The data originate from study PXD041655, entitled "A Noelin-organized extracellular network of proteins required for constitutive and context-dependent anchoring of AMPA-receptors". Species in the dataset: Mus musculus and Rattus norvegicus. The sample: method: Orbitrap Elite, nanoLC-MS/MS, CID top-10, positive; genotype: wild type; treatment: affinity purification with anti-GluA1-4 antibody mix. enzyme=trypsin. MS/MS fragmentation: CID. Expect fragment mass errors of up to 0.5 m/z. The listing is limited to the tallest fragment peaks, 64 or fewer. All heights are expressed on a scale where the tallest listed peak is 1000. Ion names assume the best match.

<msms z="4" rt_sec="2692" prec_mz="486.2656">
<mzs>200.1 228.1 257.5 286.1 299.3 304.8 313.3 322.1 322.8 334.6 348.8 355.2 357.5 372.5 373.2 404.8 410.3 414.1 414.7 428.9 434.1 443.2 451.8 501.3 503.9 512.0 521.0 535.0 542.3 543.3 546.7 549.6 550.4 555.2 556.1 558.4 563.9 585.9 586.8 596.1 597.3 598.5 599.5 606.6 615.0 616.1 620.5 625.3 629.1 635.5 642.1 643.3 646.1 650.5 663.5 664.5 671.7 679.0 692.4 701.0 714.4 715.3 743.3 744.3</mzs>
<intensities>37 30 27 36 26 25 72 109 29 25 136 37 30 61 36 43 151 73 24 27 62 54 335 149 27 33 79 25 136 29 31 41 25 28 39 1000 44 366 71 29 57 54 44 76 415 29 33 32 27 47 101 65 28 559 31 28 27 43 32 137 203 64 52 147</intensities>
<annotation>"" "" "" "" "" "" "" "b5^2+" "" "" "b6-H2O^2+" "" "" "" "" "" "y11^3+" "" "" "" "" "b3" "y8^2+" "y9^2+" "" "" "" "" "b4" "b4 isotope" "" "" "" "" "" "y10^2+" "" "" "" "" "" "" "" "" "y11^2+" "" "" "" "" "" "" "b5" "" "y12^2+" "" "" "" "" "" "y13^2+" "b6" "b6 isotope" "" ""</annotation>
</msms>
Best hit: KWQVTAINVGNINNDKK - 0.99
Chemical formula: C85H140N26O26
Calculated monoisotopic mass: 1941.0432 Da
Error: -5.1 ppm
Bond coverage: 7 of 16